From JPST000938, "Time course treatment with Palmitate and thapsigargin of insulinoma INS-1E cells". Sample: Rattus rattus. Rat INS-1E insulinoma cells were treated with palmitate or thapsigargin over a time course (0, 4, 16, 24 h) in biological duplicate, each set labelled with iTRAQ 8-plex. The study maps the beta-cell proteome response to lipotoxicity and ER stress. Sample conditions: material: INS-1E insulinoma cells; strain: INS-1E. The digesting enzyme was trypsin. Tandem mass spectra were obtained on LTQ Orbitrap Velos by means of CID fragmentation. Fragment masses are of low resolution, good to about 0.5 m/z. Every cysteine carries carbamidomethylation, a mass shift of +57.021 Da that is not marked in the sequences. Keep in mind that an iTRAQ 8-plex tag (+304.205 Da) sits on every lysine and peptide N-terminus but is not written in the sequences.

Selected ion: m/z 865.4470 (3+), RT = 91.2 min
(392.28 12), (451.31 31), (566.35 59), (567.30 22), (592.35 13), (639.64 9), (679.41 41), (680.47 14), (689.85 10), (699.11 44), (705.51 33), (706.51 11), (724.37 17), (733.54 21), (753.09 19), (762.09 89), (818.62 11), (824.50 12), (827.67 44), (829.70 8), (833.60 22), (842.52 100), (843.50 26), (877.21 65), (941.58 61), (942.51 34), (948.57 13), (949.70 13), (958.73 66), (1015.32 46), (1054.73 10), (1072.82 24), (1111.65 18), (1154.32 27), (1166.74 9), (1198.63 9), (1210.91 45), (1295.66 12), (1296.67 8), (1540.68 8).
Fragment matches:
* 451.31 = y3 +YIR
* 566.35 = y4 +D
* 679.41 = y5 +L
* 842.52 = y6 +Y
* 941.58 = y7 +V
* 1054.73 = y8 +L
* 1111.65 = y9 +G
* 1198.63 = y10 +S
* 392.28 = b1 +S
* 592.35 = b3 +SL
* 705.51 = b4 +I
* 833.60 = b5 +Q
* 948.57 = b6 +D
* 1166.74 = b7 +W(+31.99)
* 1295.66 = b8 +E
* 699.11 = b9^2 +T
* 1540.68 = b11 +SG
* 827.67 = b12^2 +L
* 877.21 = b13^2 +V
* 958.73 = b14^2 +Y
* 1015.32 = b15^2 +L
* 1072.82 = b16^2 +D
* 1154.32 = b17^2 +Y
* 1210.91 = b18^2 +I
* 689.85 = b9-H2O^2
* 733.54 = b10-H2O^2
* 762.09 = b11-H2O^2
* 818.62 = b12-H2O^2
* 567.30 = y4 iso1
* 680.47 = y5 iso1
* 706.51 = b4 iso1
* 843.50 = y6 iso1
* 942.51 = y7 iso1
* 1296.67 = b8 iso1
Potential peptides:
#1 SSLIQDW(+31.99)ETSGLVYLDYIR | highly likely
PTMs: dioxidation on W7
Formula: C110[13C]7H180N27[15N]O38
Calculated monoisotopic mass: 2593.3219 Da
Error: -1.0 ppm
Backbone bonds with an ion: 17 of 18
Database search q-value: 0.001
Protein match: Nuclear pore complex protein Nup98-Nup96 (Nup98, P49793)
Location: 1679-1697
Residues whose order the peaks leave open: S2-L3